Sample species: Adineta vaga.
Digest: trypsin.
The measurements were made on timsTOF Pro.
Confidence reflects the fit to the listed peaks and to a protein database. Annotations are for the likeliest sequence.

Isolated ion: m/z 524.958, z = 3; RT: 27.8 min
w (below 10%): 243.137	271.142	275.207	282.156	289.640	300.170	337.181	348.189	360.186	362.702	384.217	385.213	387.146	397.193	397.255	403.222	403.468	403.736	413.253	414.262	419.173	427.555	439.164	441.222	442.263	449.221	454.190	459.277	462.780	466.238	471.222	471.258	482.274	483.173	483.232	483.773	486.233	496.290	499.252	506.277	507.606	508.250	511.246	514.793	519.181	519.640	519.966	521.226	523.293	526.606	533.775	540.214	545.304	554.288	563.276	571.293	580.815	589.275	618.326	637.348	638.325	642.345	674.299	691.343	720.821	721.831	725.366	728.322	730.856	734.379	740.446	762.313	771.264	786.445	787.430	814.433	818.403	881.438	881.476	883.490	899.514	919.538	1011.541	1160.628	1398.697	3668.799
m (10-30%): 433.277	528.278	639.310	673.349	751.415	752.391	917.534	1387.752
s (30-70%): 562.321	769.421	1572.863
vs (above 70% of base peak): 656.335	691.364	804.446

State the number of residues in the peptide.
Residues: 14.

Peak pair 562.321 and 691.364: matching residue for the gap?
For a gap of 129.043, the match is glutamate (E), with residue mass 129.043.

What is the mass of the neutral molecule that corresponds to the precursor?
The value is 1571.852 Da, the product of (m/z − 1.00728) and 3.

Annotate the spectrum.
y2 = 275.207, b3-H2O = 282.156, b3 = 300.170, y6-H2O++ = 337.181, b7++ = 385.213, b4 = 413.253, y4 = 433.277, y8++ = 459.277, internal-NIDQ = 471.222, internal-KNID = 471.258, b9++ = 506.277, b5-NH3 = 511.246, y9-NH3++ = 514.793, y9++ = 523.293, b5 = 528.278, y5-NH3 = 545.304, y5 = 562.321, y10++ = 580.815, y11++ = 637.348, b6-H2O = 638.325, b6-NH3 = 639.310, b6 = 656.335, y6-H2O = 673.349, y6 = 691.364, b7-H2O = 751.415, b7-NH3 = 752.391, b7 = 769.421, y7-H2O = 786.445, y7-NH3 = 787.430, y7 = 804.446, y8-H2O = 899.514, y8 = 917.534, b9 = 1011.541, y10 = 1160.628, y12 = 1387.752, prec = 1572.863

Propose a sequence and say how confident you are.
1. GKNIDQIIEEGTKK (confidence 99%)

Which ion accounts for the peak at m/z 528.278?
Peak at m/z 528.278, assigned b5: the first 5 residues (GKNID), charge 1+.

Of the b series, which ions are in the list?
b3, b4, b5, b6, b7 and b9.